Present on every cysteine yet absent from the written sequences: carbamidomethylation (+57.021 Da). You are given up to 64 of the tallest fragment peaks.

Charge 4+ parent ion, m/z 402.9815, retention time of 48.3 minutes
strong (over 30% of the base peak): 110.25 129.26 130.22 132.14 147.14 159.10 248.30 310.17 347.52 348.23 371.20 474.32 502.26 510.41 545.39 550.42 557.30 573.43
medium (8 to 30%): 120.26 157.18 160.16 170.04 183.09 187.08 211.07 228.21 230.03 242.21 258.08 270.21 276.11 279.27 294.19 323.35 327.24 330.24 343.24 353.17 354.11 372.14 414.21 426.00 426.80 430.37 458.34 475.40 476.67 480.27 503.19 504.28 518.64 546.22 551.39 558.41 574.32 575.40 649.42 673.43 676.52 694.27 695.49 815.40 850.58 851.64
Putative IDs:
  RLTMAWGVHPIVTK - 99%
PTMs: none
Molecular formula: C74H121N21O17S
Calculated mass: 1607.8970 Da
Matched intensity: 47%
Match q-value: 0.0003
Taxon: Methylorubrum extorquens
Measured neutral mass: 1607.897 Da
Peak identities:
m/z 159.10: imm. W
m/z 371.20: b3
m/z 557.30: y5
m/z 502.26: b4
m/z 129.26: a1 or y1-H2O
m/z 573.43: b5
m/z 248.30: y2
m/z 147.14: y1
m/z 110.25: imm. H
m/z 372.14: b3 iso1
m/z 558.41: y5 iso1
m/z 503.19: b4 iso1
m/z 426.00: y8^2+
m/z 458.34: b8^2+
m/z 850.58: y8
m/z 343.24: a3
m/z 270.21: b2
m/z 242.21: a2
m/z 353.17: b3-H2O
m/z 851.64: y8 iso1
m/z 694.27: y6
m/z 330.24: y3-NH3
m/z 575.40: b10^2+
m/z 574.32: b5 iso1

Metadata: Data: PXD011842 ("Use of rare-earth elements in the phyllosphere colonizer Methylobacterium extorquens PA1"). The sample comes from Methylorubrum extorquens PA1. Conditions of this sample: strain: PA1; material: bacterial cells. Protease for the digest: trypsin. How were the spectra acquired? On Orbitrap Fusion, using HCD. MS2 resolution: low (0.5 m/z tolerance).